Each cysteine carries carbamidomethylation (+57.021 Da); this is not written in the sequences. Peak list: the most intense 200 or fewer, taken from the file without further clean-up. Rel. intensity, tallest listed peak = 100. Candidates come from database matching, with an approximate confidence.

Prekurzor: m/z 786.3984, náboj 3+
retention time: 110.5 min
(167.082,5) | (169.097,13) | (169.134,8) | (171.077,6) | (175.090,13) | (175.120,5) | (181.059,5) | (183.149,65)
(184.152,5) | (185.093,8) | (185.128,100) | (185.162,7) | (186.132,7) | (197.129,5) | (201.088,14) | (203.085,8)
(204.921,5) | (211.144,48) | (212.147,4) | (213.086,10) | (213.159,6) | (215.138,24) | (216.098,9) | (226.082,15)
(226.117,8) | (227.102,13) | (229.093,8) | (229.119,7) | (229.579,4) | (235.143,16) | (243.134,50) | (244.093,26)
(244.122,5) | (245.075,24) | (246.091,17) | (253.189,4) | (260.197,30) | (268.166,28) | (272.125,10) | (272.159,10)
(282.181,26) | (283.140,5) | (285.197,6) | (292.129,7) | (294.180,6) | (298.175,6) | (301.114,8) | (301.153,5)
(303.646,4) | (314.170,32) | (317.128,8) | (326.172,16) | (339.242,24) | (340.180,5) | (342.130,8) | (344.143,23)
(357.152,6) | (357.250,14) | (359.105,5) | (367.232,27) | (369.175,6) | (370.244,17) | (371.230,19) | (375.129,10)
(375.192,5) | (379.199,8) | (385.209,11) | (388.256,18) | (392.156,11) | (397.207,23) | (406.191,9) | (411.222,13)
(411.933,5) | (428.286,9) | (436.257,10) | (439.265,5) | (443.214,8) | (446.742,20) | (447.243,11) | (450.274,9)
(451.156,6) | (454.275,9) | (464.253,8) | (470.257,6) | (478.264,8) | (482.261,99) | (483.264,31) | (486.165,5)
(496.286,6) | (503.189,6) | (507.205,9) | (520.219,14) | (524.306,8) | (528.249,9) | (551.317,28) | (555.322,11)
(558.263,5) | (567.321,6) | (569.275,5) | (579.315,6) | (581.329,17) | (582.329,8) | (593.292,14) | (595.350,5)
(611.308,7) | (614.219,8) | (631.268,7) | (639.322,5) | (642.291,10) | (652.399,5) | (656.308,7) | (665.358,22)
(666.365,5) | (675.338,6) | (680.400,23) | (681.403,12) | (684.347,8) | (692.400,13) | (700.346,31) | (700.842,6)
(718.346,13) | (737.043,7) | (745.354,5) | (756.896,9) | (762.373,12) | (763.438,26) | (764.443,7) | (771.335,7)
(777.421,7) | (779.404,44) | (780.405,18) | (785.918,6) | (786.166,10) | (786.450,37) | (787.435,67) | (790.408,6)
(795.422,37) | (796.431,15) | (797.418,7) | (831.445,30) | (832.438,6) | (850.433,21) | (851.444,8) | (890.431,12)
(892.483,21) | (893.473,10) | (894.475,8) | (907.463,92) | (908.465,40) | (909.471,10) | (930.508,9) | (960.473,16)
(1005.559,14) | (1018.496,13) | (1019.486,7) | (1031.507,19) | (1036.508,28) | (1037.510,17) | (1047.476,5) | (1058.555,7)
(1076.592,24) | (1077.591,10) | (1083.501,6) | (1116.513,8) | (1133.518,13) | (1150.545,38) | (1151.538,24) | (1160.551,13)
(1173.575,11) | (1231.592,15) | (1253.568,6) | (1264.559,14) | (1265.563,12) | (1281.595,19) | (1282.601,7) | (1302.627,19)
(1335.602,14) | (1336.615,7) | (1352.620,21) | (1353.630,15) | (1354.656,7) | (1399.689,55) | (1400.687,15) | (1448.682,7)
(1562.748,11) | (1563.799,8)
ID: LAEPLGVDPIAMNEGANNYQIK, 99%
Formula: C103H165N27O34S
Mass error: +0.0 ppm
Share of listed intensity explained: 48%
Species: Cupriavidus metallidurans
Observed mass: 2356.173 Da
Order taken from the database: L1-A2, I21-K22
Peak annotations: 185.13 (b2), 186.13 (b2 iso1), 260.20 (y2), 268.17 (int(PLG)), 272.13 (int(GVD)), 282.18 (int(PIA)), 301.11 (int(NEG)), 314.17 (b3), 317.13 (int(AMN)), 326.17 (int(DPI)), 357.15 (int(GANN)), 367.23 (int(PLGV)), 369.18 (int(GVDP)), 370.24 (y3-H2O), 371.23 (y3-NH3), 385.21 (int(LGVD)), 388.26 (y3), 392.16 (int(NNY)), 397.21 (int(EPLG)), 411.22 (b4), 482.26 (int(PLGVD)), 483.26 (int(PLGVD) iso1), 524.31 (b5), 551.32 (y4), 579.32 (int(PLGVDP)), 581.33 (b6), 582.33 (b6 iso1), 652.40 (a7), 656.31 (int(PIAMNE)), 665.36 (y5), 666.37 (y5 iso1), 680.40 (b7), 681.40 (b7 iso1), 762.37 (y6-NH3), 777.42 (b8-H2O), 779.40 (y6), 780.41 (y6 iso1), 795.42 (b8), 796.43 (b8 iso1), 850.43 (y7), 890.43 (y8-NH3), 892.48 (b9), 907.46 (y8), 908.47 (y8 iso1), 909.47 (y8 iso2), 1005.56 (b10), 1018.50 (y9-H2O), 1019.49 (y9-NH3), 1036.51 (y9), 1037.51 (y9 iso1), 1076.59 (b11), 1077.59 (b11 iso1), 1133.52 (y10-NH3), 1150.55 (y10), 1151.54 (y10 iso1), 1264.56 (y11-NH3), 1265.56 (y11-NH3 iso1), 1281.60 (y11), 1282.60 (y11 iso1), 1335.60 (y12-NH3), 1336.62 (y12-NH3 iso1), 1352.62 (y12), 1353.63 (y12 iso1), 1448.68 (y13-NH3), 1562.75 (y14)

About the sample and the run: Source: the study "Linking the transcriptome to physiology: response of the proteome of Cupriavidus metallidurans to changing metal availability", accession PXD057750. The origin of the sample is Cupriavidus metallidurans CH34. Experimental condition: medium: Tris-buffered mineral salt medium with sodium gluconate. The proteins were cleaved with trypsin. Spectra were acquired by HCD fragmentation; the instrument was Orbitrap Exploris 480.